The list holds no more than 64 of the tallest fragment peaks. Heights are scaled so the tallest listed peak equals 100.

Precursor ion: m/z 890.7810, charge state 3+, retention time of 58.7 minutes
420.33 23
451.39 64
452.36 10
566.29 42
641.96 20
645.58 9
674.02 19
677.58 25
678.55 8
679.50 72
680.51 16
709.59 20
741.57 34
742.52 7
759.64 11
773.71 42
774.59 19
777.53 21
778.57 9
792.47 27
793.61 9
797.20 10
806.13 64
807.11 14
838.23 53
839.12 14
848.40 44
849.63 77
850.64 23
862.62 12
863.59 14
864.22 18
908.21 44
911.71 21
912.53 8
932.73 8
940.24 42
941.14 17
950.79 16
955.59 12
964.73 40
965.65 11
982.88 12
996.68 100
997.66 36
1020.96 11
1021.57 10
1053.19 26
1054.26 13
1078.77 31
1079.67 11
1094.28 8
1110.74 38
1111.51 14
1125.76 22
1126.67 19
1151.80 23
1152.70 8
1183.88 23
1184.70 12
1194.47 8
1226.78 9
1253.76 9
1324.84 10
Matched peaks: 451.39 [y1], 566.29 [y2], 679.50 [y3], 849.63 [y5], 996.68 [y6], 1125.76 [y7], 1253.76 [y8], 1324.84 [y9], 420.33 [b1], 674.02 [b8^2], 709.59 [b9^2], 773.71 [b10^2], 838.23 [b11^2], 911.71 [b12^2], 940.24 [b13^2], 1053.19 [b15^2], 1110.74 [b16^2], 955.59 [b5-H2O], 452.36 [y1+i], 680.51 [y3+i], 850.64 [y5+i], 997.66 [y6+i], 1126.67 [y7+i]
Best candidate: [iTRAQ8plex]-DRYM[Oxidation]SPM[Oxidation]EAQEFGILDK[iTRAQ8plex]
Probability correct: 99%
Molecular formula: C102[13C]14H184N28[15N]2O37S2; Calculated monoisotopic mass: 2669.3290 Da; Matched intensity: 52%; Bond coverage: 10 of 16; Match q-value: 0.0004; Observed mass: 2669.321 Da; Residues the ladder does not order: R2-E8

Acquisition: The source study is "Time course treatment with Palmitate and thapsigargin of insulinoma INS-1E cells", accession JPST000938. Taxonomy: Rattus rattus. Sample conditions: material: INS-1E insulinoma cells; strain: INS-1E. Digestion enzyme: trypsin. The instrument was LTQ Orbitrap Velos, and the fragmentation method was CID. MS2 resolution: low (0.5 m/z tolerance).